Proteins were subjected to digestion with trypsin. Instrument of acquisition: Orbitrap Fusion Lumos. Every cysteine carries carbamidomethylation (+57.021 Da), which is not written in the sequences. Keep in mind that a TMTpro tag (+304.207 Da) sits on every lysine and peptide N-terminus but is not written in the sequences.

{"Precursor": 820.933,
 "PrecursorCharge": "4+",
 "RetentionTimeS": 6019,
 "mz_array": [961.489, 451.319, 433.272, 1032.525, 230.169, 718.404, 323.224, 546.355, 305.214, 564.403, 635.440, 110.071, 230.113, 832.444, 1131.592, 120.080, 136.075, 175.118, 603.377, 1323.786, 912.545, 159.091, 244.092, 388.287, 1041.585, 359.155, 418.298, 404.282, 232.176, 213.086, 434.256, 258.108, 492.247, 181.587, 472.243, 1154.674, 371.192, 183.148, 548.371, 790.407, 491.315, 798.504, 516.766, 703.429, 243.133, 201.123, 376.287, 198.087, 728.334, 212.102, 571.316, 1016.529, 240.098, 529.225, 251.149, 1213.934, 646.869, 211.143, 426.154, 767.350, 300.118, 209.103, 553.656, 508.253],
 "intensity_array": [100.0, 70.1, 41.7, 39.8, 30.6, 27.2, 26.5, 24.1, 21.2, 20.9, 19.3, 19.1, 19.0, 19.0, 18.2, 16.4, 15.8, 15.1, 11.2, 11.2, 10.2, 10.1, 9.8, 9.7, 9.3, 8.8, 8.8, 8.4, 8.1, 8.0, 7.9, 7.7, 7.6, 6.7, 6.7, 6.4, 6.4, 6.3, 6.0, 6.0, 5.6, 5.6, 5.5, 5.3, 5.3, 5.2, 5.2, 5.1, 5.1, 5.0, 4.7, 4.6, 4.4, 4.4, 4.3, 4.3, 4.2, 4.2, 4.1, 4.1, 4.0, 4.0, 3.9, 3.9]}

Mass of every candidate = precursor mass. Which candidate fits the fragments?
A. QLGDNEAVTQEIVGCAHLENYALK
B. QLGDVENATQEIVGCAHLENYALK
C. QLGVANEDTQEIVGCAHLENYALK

Option: A; peptide: QLGDNEAVTQEIVGCAHLENYALK. Matched b and y ions per candidate: 16 for A, 13 for B and 12 for C.

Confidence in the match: 99%
Marked peaks: immonium H = 110.071; immonium Y = 136.075; int(VT) = 201.123; int(AH) = 209.103; int(TQ-H2O) = 212.102; int(TQ) = 230.113; int(QE-H2O) = 240.098; int(EI) = 243.133; int(NE) = 244.092; int(HL) = 251.149; int(QE) = 258.108; whole tag = 305.214; int(TQE) = 359.155; int(QEI) = 371.192; int(GCAH) = 426.154; b(1) = 433.272; y(1) = 451.319; b(2) = 546.355; y(2) = 564.403; b(3) = 603.377; y(3) = 635.440; b(4) = 718.404; y(11) 2+ = 790.407; y(4) = 798.504; b(5) = 832.444; y(5) = 912.545; b(6) = 961.489; y(15)-NH3 2+ = 1016.529; b(7) = 1032.525; y(6) = 1041.585; b(8) = 1131.592; y(7) = 1154.674